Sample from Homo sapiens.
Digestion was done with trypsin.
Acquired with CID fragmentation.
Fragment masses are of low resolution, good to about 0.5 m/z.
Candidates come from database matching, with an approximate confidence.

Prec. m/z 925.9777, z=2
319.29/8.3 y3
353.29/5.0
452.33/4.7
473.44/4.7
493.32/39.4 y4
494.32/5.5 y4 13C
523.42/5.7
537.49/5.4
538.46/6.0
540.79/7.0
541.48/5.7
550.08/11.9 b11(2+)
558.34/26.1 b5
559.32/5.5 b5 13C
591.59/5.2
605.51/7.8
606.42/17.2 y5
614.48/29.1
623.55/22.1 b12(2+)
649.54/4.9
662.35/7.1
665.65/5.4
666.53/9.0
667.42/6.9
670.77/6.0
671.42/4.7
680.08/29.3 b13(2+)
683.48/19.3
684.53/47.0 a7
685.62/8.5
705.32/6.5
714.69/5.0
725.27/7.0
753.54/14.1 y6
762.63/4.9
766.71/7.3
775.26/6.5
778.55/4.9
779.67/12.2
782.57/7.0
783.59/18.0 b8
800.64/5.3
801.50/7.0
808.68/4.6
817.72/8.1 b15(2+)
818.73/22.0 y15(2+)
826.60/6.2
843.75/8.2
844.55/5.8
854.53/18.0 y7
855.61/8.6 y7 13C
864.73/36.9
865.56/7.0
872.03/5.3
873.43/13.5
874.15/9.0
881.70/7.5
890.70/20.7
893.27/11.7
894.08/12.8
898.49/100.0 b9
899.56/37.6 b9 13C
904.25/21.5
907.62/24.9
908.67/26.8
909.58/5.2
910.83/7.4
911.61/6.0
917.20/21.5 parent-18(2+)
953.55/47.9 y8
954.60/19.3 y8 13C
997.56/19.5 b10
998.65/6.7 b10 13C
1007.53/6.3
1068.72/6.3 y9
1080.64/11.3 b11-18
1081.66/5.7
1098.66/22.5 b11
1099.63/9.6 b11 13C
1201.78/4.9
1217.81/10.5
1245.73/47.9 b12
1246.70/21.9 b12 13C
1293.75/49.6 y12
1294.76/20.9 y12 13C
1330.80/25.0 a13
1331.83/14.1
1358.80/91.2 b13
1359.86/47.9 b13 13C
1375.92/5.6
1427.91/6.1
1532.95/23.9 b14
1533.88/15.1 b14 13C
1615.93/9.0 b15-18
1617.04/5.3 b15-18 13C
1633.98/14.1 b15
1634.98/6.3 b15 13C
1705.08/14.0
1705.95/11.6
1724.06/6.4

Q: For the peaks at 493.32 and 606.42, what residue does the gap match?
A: The gap amounts to 113.10; the matching residue is leucine or isoleucine (L/I) at residue mass 113.08.

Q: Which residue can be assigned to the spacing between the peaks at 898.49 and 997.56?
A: Subtraction gives 99.07, which matches the residue mass of valine (V) (99.07).

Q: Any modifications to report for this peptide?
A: Yes. Modification entry: propionamide on C14.

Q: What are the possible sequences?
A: SQSVRPGADVTFIC(pam)TAK
Chance of being right: 0.90